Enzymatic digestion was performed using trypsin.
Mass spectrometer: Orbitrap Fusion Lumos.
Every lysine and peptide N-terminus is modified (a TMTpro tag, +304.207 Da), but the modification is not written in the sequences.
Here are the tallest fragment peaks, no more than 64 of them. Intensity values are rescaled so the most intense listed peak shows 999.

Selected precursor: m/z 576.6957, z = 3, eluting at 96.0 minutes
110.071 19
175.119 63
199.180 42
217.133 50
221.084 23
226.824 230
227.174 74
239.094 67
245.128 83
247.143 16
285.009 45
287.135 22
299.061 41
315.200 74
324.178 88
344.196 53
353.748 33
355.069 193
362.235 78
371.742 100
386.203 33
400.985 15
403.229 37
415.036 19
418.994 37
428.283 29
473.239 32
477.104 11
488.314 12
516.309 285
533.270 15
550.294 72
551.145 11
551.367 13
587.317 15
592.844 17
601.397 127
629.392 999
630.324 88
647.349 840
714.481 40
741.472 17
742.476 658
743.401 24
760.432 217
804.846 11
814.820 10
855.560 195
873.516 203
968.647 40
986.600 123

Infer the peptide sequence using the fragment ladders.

A neutral mass of 1727.065 Da follows from the precursor at m/z 576.6957 with charge 3+.

For the y series, read from the C-terminus and start from water plus a proton (19.018):
y1 175.119: +156.101 = R
y3 403.229: +228.110 = maybe D + L/I, or E + V, or M + P; order not shown
y4 550.294: +147.065 = F
y5 647.349: +97.055 = P
y6 760.432: +113.083 = L/I
y7 873.516: +113.084 = L/I
y8 986.600: +113.084 = L/I
Whole peptide (MH+) minus the last y ion: 741.47 = a gap, left open

b series from the N-terminal end, starting value H+ (1.007):
b1 362.235: +361.228 = G with the terminal +304.21
b3 516.309: +154.074 = maybe G + P; order not shown
b4 629.392: +113.083 = L/I
b5 742.476: +113.084 = L/I
b6 855.560: +113.084 = L/I
b7 968.647: +113.087 = L/I

What the steps support is G[gap 154.074]LLLLLPF[gap 228.110]R; they leave the rest open. L is written for L/I.

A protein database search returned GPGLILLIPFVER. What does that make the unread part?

Gap 154.074 -> PG (154.074)
Gap 228.110 -> VE (228.111)
The peptide's calculated mass is 1727.067 Da.

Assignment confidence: near certain, 99%
Fragment matches:
| m/z | ion |
|---|---|
| 175.119 | y1 +R |
| 403.229 | y3 +VE |
| 550.294 | y4 +F |
| 647.349 | y5 +P |
| 324.178 | y5++ |
| 760.432 | y6 +I |
| 873.516 | y7 +L |
| 986.600 | y8 +L |
| 362.235 | b1 +G |
| 516.309 | b3 +PG |
| 629.392 | b4 +L |
| 742.476 | b5 +I |
| 855.560 | b6 +L |
| 968.647 | b7 +L |
| 287.135 | y2-NH3 |
| 386.203 | y3-NH3 |
| 533.270 | y4-NH3 |
| 630.324 | y5-NH3 |
| 743.401 | y6-NH3 |
| 488.314 | a3 |
| 601.397 | a4 |
| 714.481 | a5 |
| 199.180 | int LI-CO |
| 217.133 | int PF-CO |
| 227.174 | int LI |
| 245.128 | int PF |
| 247.143 | int FV |
| 344.196 | int PFV |
| 473.239 | int PFVE |